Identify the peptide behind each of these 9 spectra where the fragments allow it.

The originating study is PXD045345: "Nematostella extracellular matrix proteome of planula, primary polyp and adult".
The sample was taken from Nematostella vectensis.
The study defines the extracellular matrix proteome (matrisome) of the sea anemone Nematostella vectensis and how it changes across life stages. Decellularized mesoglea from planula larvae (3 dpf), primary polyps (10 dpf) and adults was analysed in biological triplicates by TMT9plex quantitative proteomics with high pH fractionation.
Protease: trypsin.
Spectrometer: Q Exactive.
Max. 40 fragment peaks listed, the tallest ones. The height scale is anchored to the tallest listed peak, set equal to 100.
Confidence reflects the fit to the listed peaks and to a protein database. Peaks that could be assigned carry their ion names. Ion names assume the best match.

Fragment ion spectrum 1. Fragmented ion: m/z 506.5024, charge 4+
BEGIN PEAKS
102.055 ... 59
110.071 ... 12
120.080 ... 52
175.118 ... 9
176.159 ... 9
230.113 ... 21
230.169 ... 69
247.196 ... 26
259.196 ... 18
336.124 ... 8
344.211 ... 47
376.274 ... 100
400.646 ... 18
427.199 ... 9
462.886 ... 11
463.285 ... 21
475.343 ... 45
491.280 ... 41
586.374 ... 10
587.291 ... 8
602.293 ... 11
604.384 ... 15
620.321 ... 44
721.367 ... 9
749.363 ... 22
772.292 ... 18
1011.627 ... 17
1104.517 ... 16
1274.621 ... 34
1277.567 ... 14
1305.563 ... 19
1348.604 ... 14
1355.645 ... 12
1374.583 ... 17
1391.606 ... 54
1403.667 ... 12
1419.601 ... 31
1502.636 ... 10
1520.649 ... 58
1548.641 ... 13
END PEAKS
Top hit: not identified

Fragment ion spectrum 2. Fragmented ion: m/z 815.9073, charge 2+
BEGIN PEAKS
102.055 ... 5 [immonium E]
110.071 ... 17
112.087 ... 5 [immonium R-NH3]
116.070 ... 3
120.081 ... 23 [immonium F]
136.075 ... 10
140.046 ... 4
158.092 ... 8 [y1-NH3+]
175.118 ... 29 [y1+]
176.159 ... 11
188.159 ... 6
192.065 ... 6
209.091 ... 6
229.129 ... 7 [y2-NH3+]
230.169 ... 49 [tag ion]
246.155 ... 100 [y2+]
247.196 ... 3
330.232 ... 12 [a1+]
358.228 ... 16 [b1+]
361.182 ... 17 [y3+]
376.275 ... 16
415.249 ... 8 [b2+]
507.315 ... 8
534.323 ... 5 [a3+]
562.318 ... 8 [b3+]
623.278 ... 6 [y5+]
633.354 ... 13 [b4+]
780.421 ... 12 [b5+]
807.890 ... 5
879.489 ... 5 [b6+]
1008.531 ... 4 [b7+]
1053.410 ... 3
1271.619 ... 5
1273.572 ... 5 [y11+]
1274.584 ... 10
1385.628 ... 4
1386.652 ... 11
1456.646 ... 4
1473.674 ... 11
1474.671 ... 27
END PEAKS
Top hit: (+229.16)-QGFAFVEFDDAR, 0.99
Mods: a TMT 6/10/11-plex tag on the N-terminus
Explained intensity: 67%

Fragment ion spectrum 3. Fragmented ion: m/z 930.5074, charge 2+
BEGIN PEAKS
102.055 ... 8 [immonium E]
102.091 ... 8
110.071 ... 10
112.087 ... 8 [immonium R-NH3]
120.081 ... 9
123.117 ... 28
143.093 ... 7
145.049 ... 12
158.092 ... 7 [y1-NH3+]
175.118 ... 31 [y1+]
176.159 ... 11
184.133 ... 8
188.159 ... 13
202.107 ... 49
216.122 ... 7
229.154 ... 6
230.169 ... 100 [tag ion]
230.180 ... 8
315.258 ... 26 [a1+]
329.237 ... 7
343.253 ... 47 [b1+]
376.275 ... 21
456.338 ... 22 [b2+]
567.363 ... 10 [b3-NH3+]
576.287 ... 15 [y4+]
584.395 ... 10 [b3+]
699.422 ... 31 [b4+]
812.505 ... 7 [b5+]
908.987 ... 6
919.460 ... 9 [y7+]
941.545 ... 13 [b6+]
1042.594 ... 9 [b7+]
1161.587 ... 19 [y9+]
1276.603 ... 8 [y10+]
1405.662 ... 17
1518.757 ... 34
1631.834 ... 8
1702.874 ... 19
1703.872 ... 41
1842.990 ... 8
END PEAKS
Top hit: (+229.16)-IIQDLETIETNWR, 0.99
Mods: a TMT 6/10/11-plex tag on the N-terminus
Explained intensity: 53%

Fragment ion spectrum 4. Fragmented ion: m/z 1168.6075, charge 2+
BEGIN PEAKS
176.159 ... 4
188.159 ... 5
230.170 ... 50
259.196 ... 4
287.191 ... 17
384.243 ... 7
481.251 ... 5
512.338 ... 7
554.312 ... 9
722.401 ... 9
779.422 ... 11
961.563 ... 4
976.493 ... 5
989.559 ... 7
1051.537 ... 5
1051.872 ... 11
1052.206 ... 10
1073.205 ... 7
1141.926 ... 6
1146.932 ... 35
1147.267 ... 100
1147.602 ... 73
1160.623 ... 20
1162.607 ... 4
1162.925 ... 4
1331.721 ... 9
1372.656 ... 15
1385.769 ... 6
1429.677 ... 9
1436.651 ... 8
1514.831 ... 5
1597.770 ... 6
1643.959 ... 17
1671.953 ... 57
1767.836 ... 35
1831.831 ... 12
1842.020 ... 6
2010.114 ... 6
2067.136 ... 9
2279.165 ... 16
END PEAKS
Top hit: unidentified

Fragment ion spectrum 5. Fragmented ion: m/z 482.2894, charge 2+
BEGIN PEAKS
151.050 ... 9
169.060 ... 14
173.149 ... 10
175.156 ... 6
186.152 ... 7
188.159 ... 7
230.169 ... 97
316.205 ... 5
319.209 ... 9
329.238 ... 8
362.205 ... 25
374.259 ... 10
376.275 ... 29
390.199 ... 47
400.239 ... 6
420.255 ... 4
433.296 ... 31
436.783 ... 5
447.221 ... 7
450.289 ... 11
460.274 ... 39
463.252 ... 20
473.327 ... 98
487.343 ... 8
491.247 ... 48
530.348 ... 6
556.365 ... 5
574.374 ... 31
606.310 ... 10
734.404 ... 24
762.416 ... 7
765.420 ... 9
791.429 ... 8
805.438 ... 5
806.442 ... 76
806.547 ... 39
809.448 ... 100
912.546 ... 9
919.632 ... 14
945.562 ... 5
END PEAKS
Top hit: no peptide assigned

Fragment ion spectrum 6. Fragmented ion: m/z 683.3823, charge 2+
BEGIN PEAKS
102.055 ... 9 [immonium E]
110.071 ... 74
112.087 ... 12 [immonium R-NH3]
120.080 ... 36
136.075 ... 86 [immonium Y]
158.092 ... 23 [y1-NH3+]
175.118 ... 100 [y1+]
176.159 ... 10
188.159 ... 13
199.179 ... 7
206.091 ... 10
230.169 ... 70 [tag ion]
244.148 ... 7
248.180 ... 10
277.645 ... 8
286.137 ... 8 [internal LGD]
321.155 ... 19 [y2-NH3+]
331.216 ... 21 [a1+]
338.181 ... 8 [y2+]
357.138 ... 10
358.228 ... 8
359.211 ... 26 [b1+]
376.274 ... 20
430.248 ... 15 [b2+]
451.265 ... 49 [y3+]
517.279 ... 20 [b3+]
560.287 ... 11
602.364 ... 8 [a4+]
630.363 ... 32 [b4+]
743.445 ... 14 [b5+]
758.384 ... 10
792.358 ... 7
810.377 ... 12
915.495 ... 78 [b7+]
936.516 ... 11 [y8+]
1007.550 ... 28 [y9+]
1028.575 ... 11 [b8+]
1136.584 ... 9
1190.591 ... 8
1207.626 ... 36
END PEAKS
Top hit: (+229.16)-EASILGDIYR, 0.98
Mods: a TMT 6/10/11-plex tag on the N-terminus
Explained intensity: 68%

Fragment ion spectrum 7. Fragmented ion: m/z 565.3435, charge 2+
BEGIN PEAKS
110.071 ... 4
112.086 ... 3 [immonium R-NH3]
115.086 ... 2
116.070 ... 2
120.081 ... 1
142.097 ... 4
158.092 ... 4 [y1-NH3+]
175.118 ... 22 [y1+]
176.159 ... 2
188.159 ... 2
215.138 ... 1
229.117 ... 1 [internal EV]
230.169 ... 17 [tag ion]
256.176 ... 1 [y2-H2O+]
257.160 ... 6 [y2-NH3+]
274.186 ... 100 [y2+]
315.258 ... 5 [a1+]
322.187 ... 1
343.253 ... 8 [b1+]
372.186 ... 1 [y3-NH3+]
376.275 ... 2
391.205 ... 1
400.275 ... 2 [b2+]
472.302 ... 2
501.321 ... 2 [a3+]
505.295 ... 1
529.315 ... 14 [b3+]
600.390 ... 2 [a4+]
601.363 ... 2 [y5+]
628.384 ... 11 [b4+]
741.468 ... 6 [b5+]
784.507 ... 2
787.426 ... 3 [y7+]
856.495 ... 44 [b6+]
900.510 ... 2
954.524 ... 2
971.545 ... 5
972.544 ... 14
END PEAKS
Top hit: (+229.16)-LGEVLDVR, 0.95
Mods: a TMT 6/10/11-plex tag on the N-terminus
Explained intensity: 83%

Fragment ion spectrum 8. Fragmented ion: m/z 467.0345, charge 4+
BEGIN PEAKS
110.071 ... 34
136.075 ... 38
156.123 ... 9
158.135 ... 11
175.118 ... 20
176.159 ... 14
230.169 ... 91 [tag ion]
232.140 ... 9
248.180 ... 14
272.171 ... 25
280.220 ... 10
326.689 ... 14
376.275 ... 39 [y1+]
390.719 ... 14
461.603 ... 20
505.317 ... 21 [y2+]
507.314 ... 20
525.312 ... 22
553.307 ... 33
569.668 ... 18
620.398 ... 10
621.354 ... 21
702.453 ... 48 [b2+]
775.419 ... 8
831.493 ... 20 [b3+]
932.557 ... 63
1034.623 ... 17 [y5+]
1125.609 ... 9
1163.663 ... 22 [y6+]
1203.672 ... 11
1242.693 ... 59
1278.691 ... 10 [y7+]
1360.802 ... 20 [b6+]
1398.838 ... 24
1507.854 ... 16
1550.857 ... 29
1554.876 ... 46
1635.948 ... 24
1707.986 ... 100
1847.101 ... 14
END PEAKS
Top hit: (+229.16)-K(+229.16)DEGK(+229.16)DEK(+229.16), 0.90
Mods: a TMT 6/10/11-plex tag on the N-terminus, a TMT 6/10/11-plex tag on K1, a TMT 6/10/11-plex tag on K5 and a TMT 6/10/11-plex tag on K8
Explained intensity: 27%

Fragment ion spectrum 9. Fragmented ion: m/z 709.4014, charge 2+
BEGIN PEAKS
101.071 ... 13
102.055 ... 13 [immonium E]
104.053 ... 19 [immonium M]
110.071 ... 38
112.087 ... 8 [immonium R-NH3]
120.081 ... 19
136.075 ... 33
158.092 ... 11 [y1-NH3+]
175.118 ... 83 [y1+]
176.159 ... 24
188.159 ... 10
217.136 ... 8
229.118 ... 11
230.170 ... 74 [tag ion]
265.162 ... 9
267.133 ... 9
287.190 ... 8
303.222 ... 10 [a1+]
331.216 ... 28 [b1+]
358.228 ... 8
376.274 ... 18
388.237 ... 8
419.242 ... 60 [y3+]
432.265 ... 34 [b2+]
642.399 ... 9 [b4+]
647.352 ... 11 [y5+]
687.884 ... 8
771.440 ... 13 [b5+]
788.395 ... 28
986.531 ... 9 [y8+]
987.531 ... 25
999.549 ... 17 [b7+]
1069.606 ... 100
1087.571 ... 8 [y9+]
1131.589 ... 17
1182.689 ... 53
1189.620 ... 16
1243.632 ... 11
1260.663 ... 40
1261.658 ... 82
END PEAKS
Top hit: (+229.16)-TTPLELDMIR, 0.90
Mods: a TMT 6/10/11-plex tag on the N-terminus
Explained intensity: 41%